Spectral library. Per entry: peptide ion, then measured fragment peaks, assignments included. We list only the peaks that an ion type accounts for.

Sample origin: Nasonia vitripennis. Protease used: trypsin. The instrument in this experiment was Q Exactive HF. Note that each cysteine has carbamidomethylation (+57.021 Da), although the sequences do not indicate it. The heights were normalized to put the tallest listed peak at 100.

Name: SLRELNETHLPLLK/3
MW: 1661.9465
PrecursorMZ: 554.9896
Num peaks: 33
129.102 100 y1-H2O
130.086 73 y1-NH3
147.113 86 y1
173.129 27 a2
183.149 18 internal LP-CO
187.144 19 y3^2+
201.124 14 b2
211.144 36 internal LP
239.114 6 internal TH
251.150 9 internal HL
260.196 28 y2
324.227 21 internal LPL
352.198 5 internal THL
360.741 24 y6^2+
411.267 16 y7^2+
470.333 54 y4
531.769 24 b9-H2O^2+
540.775 71 b9^2+
549.317 13 prec-NH3^3+
583.417 30 y5
588.312 6 b10-H2O^2+
588.808 9 b10-NH3^2+
597.316 68 b10^2+
599.350 12 b5
645.842 21 b11^2+
702.384 54 b12^2+
713.392 21 b6
814.439 11 a7
842.439 39 b7
925.467 15 b8-H2O
943.484 44 b8
1080.543 9 b9
1193.631 23 b10
P(correct): 0.99

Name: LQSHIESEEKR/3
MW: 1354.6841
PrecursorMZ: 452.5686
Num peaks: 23
102.055 6 immonium E
110.071 26 immonium H
175.119 58 y1
197.102 10 internal SH-CO
225.098 89 internal SH
225.123 42 b2-NH3
242.149 57 b2
303.213 47 y2
324.669 9 y5^2+
338.182 28 internal SHI
353.154 7 internal QSH
432.255 8 y3
449.212 8 b4-NH3
466.242 18 b4
514.258 49 y8^2+
557.779 100 y9^2+
561.299 7 y4
612.799 35 y10-H2O^2+
613.296 100 y10-NH3^2+
621.806 11 y10^2+
648.331 47 y5
777.371 91 y6
890.454 65 y7
P(correct): 0.99